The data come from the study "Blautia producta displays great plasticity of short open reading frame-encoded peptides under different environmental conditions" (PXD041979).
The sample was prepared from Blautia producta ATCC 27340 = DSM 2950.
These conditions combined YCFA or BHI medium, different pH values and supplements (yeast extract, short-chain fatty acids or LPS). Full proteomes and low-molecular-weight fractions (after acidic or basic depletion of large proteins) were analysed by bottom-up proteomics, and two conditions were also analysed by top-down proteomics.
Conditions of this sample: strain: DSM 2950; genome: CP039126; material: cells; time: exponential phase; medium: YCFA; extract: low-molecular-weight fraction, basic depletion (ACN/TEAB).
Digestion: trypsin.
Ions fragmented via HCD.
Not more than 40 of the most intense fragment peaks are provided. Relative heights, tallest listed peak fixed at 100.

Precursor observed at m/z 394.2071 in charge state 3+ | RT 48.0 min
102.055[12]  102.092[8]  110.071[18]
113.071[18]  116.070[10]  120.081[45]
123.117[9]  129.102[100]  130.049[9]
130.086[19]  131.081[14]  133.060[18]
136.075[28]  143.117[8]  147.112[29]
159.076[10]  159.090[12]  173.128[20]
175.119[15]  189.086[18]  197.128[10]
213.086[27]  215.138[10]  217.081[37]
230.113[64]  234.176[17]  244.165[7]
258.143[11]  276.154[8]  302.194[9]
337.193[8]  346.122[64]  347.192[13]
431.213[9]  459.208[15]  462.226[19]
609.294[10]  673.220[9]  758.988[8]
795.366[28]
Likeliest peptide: GTVKWFN(deam)AEK
Reliability: 0.98
Theoretical neutral mass: 1179.5924 Da; Cleavages seen: 8 of 9; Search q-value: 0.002; Protein's organism: Blautia producta; Precursor neutral mass: 1179.599 Da
What each peak is: 102.055: imm. E, 120.081: imm. F, 129.102: y1-H2O, 130.086: y1-NH3, 131.081: a2, 147.112: y1, 159.076: b2, 159.090: imm. W, 258.143: b3, 276.154: y2, 347.192: y3, 462.226: y4, 609.294: y5, 795.366: y6